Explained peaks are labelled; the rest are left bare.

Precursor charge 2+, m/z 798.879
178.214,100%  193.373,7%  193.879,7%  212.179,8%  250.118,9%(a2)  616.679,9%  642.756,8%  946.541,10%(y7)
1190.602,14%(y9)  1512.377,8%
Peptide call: NYEDEDSLK[GG]TLR
Probability: 60%
Not ruled out: none in contention
Neutral mass: 1595.743 Da

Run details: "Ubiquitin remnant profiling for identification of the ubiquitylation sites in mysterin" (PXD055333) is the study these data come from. Sample from Homo sapiens. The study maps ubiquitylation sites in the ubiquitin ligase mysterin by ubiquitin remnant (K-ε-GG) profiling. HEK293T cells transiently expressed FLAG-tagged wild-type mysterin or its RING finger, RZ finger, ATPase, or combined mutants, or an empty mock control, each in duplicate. Recorded for this sample: strain: HEK293T; material: cells; genotype: mysterin wild type overexpression; extract: K-ε-GG ubiquitin remnant peptide enrichment. The proteins had been digested by trypsin. MS instrument: Orbitrap Fusion Lumos | fragmentation: HCD.